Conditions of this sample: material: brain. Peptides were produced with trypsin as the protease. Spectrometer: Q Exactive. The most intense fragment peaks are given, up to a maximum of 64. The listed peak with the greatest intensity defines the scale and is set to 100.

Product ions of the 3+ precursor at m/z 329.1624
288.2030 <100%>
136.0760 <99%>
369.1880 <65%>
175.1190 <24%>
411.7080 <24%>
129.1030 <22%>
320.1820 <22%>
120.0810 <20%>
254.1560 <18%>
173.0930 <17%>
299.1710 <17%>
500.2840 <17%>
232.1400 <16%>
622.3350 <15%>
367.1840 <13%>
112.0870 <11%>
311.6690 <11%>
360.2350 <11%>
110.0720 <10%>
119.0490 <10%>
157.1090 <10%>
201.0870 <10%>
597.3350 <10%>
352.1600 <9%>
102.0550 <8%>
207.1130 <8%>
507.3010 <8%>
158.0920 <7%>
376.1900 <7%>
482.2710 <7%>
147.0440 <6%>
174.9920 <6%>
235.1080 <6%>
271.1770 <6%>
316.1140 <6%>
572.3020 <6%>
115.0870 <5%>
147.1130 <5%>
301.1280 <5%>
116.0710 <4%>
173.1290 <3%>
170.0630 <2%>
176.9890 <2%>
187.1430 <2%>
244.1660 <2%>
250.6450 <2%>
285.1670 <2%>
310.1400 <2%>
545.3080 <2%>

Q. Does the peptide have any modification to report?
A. No modification to report.

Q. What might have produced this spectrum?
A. YAEDFKGR (high)

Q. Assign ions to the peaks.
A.
- y1, 175.1190
- y2, 232.1400
- y3, 360.2350
- y4, 507.3010
- y4 2+, 254.1560
- y5, 622.3350
- y5 2+, 311.6690
- y6 2+, 376.1900
- y7 2+, 411.7080
- b2, 235.1080
- y1-H2O, 157.1090
- y1-NH3, 158.0920
- y6-H2O 2+, 367.1840
- a2, 207.1130
- internal AE-CO, 173.0930
- internal AE, 201.0870
- internal AED, 316.1140
- Imm-E, 102.0550
- Imm-R-NH3, 112.0870
- Imm-F, 120.0810
- Imm-Y, 136.0760

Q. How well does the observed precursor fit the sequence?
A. Compared with the calculated m/z (329.1628), the error amounts to -1.1 ppm.

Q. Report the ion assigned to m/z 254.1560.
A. The peak at m/z 254.1560 is the ion y4 2+, which here means the last 4 residues (FKGR), charge 2+.

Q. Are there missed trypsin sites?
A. Missed after K6; count 1.